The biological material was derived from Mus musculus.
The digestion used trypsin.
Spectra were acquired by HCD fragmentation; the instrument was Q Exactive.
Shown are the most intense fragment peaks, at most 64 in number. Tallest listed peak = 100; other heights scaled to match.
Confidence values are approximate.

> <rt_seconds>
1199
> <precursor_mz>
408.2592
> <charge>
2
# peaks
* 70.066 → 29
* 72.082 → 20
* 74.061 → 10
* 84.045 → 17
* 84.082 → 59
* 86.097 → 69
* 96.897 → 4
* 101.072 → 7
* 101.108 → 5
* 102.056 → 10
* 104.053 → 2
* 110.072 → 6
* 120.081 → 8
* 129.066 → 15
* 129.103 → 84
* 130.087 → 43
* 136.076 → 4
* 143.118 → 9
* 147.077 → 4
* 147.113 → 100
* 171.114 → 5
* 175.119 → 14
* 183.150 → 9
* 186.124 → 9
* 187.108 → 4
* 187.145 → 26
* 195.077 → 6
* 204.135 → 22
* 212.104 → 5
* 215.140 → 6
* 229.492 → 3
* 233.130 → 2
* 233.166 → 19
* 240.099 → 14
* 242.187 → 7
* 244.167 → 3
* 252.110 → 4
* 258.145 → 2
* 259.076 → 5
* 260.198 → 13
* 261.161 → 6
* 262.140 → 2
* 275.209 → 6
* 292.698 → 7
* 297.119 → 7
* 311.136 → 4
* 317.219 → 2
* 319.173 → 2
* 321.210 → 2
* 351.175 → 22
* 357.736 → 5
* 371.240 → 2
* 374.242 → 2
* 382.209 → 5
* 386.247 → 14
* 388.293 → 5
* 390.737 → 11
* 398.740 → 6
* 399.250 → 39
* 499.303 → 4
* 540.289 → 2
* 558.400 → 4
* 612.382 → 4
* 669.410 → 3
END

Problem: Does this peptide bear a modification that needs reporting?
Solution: Nope.

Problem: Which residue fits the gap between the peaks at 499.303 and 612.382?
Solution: A difference of 113.079 is observed; it matches leucine or isoleucine (L/I), residue mass 113.084.

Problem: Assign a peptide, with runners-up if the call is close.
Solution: TLRQLGK
Certainty: confident, 99%

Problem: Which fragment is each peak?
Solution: 147.113 = y1; 204.135 = y2; 317.219 = y3; 357.736 = y6^2; 215.140 = b2; 371.240 = b3; 499.303 = b4; 612.382 = b5; 669.410 = b6; 129.103 = y1-H2O; 130.087 = y1-NH3; 186.124 = y2-H2O; 187.108 = y2-NH3; 74.061 = a1; 187.145 = a2; 399.250 = p-H2O^2; 84.045 = Q-NH3 immonium; 84.082 = K-NH3 immonium; 86.097 = L/I immonium; 101.072 = Q immonium; 101.108 = K immonium

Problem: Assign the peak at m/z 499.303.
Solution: It is b4 at m/z 499.303: the first 4 residues (TLRQ), charge 1+.